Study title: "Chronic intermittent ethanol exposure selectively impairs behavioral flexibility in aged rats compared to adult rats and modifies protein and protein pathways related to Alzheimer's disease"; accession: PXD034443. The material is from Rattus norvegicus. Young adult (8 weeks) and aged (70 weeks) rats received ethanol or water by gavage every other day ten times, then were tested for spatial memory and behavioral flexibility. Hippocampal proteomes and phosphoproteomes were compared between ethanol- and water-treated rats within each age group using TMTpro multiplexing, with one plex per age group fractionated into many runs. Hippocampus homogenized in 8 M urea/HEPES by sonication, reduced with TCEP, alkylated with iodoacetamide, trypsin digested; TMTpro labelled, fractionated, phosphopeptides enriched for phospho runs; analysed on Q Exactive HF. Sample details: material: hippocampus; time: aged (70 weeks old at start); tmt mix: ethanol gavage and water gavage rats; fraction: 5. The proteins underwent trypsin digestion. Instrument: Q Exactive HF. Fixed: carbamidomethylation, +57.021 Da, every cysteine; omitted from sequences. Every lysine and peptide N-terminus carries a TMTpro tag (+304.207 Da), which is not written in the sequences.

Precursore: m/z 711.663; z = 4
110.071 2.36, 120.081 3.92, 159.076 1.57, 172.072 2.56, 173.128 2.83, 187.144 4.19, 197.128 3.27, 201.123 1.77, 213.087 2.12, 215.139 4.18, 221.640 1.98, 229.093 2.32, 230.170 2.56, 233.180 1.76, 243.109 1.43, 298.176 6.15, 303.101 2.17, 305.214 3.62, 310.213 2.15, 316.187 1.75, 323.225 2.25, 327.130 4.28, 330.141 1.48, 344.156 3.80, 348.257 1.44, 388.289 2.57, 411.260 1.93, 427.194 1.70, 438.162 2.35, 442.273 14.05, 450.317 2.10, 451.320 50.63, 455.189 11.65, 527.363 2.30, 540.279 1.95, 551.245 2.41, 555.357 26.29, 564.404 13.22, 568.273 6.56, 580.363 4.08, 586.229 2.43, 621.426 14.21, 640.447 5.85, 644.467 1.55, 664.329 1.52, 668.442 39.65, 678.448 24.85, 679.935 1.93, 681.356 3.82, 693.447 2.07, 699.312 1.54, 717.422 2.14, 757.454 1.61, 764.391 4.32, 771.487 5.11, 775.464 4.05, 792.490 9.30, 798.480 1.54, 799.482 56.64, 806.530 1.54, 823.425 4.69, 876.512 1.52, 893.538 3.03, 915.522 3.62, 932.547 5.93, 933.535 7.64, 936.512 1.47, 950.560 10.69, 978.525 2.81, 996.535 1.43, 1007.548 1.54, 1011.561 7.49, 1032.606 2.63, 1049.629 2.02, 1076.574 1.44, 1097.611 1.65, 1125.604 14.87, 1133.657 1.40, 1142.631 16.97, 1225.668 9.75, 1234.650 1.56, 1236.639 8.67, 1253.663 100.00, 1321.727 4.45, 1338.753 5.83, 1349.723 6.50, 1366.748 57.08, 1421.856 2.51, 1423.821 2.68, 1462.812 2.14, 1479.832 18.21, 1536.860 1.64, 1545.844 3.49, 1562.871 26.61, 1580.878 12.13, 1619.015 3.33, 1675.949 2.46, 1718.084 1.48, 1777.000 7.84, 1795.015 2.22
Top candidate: HLLMPDNQIITLTVGTNGGLK
ID confidence: 0.99
Explained intensity: 85%
From protein: Teneurin-2 (Tenm2, Q9R1K2)
Location: 1648-1668
Taxon: Rattus norvegicus
Observed mass: 2842.623 Da
Residues whose order the peaks leave open: P5-D6, L12-T13
Peaks accounted for: 110.07 imm H | 159.08 int(GT) | 172.07 int(NG) | 173.13 int(TV-CO) | 187.14 int(IT-CO) | 197.13 int(IT-H2O) | 201.12 int(TV) | 213.09 int(PD) | 215.14 int(IT) | 221.64 b1²⁺ | 229.09 int(NGG) | 243.11 int(NQ) | 298.18 int(TLT-H2O) | 305.21 whole tag | 316.19 int(TLT) | 327.13 int(PDN) | 330.14 int(GTNG) | 442.27 b1 | 451.32 y1 | 455.19 int(PDNQ) | 527.36 a2 | 555.36 b2 | 564.40 y2 | 568.27 int(PDNQI) | 621.43 y3 | 640.45 a3 | 668.44 b3 | 678.45 y4 | 681.36 int(PDNQII) | 771.49 a4 | 775.46 y5-NH3 | 792.49 y5 | 799.48 b4 | 876.51 y6-NH3 | 893.54 y6 | 932.55 y7-H2O | 933.54 y7-NH3 | 950.56 y7 | 1011.56 b6 | 1032.61 y8-NH3 | 1049.63 y8 | 1097.61 a7 | 1125.60 b7 | 1133.66 y9-NH3 | 1225.67 a8 | 1236.64 b8-NH3 | 1253.66 b8 | 1338.75 a9 | 1349.72 b9-NH3 | 1366.75 b9 | 1462.81 b10-NH3 | 1479.83 b10 | 1562.87 b11-H2O | 1580.88 b11 | 1675.95 b12-H2O | 1777.00 b13-H2O | 1795.02 b13